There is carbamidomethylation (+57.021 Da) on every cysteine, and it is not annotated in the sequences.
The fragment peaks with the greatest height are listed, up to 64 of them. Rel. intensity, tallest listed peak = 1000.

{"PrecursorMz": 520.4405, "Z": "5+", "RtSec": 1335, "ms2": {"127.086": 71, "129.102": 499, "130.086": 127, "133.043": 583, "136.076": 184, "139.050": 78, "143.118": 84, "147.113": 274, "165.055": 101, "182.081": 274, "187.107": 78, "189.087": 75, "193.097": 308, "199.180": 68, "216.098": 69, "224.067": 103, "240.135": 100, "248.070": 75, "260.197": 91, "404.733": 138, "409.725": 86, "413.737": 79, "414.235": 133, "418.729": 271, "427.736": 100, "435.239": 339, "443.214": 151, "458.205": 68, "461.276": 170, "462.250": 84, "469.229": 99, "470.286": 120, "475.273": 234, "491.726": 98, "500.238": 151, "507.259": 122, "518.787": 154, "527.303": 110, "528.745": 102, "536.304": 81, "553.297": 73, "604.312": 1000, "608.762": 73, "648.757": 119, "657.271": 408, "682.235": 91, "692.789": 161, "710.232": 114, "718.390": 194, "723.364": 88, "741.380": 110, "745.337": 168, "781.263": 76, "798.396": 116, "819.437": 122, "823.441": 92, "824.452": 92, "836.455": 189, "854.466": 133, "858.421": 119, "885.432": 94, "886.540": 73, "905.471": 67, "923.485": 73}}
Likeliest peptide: unknown
Observed mass: 2597.166 Da

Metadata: Sample species: Homo sapiens. Protease used: trypsin. Instrument and fragmentation method: Orbitrap Exploris 480, HCD.